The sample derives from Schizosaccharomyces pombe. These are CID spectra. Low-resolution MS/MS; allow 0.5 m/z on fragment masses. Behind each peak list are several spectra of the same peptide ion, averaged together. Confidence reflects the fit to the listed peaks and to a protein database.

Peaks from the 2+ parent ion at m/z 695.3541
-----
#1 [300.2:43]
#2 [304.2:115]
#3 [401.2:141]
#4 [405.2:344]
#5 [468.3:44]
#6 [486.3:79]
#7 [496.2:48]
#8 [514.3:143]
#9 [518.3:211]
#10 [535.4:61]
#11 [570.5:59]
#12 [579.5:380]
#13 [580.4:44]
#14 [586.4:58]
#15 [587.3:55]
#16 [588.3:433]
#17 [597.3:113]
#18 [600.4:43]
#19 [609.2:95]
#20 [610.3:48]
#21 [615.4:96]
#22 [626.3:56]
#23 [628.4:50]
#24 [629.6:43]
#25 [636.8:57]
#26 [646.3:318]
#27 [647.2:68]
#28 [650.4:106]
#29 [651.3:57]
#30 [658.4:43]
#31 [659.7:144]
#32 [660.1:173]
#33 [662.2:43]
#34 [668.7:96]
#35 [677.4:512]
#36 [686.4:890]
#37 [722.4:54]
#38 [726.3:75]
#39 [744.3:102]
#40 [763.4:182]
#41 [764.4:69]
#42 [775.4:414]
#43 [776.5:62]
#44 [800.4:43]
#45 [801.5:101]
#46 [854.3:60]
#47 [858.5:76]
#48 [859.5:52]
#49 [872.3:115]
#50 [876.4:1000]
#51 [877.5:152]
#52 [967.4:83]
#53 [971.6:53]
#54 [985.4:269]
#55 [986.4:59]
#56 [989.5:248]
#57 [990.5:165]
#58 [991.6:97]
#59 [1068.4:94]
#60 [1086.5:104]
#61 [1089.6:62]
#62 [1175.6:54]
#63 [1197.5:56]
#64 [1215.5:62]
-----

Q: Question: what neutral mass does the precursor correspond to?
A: (m/z − 1.00728) × 2 = 1388.694 Da.

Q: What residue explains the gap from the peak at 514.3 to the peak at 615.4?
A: The spacing comes out at 101.1. That corresponds to threonine (T), residue mass 101.0.

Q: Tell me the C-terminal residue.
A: Arginine, written R.

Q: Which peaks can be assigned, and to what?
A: y2 (304.2), y3 (405.2), y4 (518.3), y5 (646.3), y6 (775.4), y7 (876.4), y8 (989.5), y9 (1175.6), y9++ (588.3), b3 (401.2), b4 (514.3), b5 (615.4), b6 (744.3), b7 (872.3), b8 (985.4), b9 (1086.5), b10 (1215.5), y5-H2O (628.4), y7-H2O (858.5), y8-H2O (971.6), y9-H2O++ (579.5), b4-H2O (496.2), b5-H2O (597.3), b6-H2O (726.3), b7-H2O (854.3), b8-H2O (967.4), b10-H2O (1197.5), prec-H2O++ (686.4), y5 iso1 (647.2), y6 iso1 (776.5), y7-H2O iso1 (859.5), y7 iso1 (877.5), b8 iso1 (986.4), y8 iso1 (990.5)

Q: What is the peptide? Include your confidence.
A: VDWLTEQLTER - confident